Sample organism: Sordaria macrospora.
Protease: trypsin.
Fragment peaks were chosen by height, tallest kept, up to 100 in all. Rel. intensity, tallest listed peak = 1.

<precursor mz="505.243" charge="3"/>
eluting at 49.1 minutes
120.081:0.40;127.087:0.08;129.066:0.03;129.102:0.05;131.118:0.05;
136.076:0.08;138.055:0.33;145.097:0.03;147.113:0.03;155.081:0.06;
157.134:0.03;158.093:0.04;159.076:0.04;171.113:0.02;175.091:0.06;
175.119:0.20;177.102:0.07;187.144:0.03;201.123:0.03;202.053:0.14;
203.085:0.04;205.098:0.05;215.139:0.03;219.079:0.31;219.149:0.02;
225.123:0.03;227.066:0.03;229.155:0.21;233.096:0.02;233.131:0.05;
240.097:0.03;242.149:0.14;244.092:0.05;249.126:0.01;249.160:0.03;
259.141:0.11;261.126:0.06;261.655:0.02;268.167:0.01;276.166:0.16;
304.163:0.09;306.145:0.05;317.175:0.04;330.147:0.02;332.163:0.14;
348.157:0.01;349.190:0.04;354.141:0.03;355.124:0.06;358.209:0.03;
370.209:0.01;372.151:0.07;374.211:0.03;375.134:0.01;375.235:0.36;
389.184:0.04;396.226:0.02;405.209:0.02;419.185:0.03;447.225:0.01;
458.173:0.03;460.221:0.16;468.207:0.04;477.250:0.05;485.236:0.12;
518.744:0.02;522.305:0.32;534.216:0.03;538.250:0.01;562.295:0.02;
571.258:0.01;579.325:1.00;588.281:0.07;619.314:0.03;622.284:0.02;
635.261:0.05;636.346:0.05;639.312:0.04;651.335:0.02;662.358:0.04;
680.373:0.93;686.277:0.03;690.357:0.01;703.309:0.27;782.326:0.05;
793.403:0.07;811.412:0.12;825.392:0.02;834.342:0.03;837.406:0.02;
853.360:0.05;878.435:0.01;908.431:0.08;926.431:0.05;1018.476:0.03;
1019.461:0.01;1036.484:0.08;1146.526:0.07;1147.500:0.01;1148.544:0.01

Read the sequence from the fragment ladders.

Precursor neutral mass is 1512.707 Da (m/z 505.243, charge state 3+).

y ladder (C-terminus first), start = water + proton (19.018):
y1 175.119: +156.101 = R
y2 276.166: +101.047 = T
y3 375.235: +99.069 = V
y4 522.305: +147.070 = F
y5 579.325: +57.020 = G
y6 680.373: +101.048 = T
y7 811.412: +131.039 = M
y8 926.431: +115.019 = D
The gap from the last y ion to the whole peptide (MH+) is 587.28, which corresponds to a gap that this step does not resolve

With a proton (1.007) as the starting point, the b ladder from the N-terminus reads:
b2 219.079: +218.072 = perhaps A + M(+15.99), or M + S (order unknown)
b3 332.163: +113.084 = L/I
b4 460.221: +128.058 = Q
b5 588.281: +128.060 = Q
b6 703.309: +115.028 = D
b7 834.342: +131.033 = M

Together the steps give (218.072 Da)LQQDMTGFVTR, with each open stretch written as its mass. I and L are not distinguished.

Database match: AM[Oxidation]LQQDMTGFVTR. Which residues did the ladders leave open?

Gap 218.072 -> AM[Oxidation] (218.073)
Whole peptide: calculated 1512.706 Da, measured 1512.707.

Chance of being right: 99%
Peak assignments: 175.119 [y1+]; 276.166 [y2+]; 375.235 [y3+]; 522.305 [y4+]; 261.655 [y4++]; 579.325 [y5+]; 680.373 [y6+]; 811.412 [y7+]; 926.431 [y8+]; 219.079 [b2+]; 332.163 [b3+]; 460.221 [b4+]; 588.281 [b5+]; 703.309 [b6+]; 834.342 [b7+]; 158.093 [y1-NH3+]; 259.141 [y2-NH3+]; 358.209 [y3-NH3+]; 562.295 [y5-NH3+]; 662.358 [y6-H2O+]; 793.403 [y7-H2O+]; 908.431 [y8-H2O+]; 1036.484 [y9-H2O+]; 518.744 [y9-H2O++]; 639.312 [y11-H2O++]; 155.081 [b2-CH4SO+]; 268.167 [b3-CH4SO+]; 396.226 [b4-CH4SO+]; 571.258 [b5-NH3+]; 686.277 [b6-NH3+]; 159.076 [internal TG]; 177.102 [internal GF-CO]; 201.123 [internal VT]; 205.098 [internal GF]; 233.096 [internal MT]; 233.131 [internal M[Oxidation]L-CO]; 242.149 [internal LQ]; 244.092 [internal QD]; 261.126 [internal M[Oxidation]L]; 304.163 [internal GFV]; 306.145 [internal TGF]; 370.209 [internal LQQ]; 372.151 [internal QQD]; 375.134 [internal QDM]; 389.184 [internal M[Oxidation]LQ]; 405.209 [internal TGFV]; 485.236 [internal LQQD]; 120.081 [Imm-F]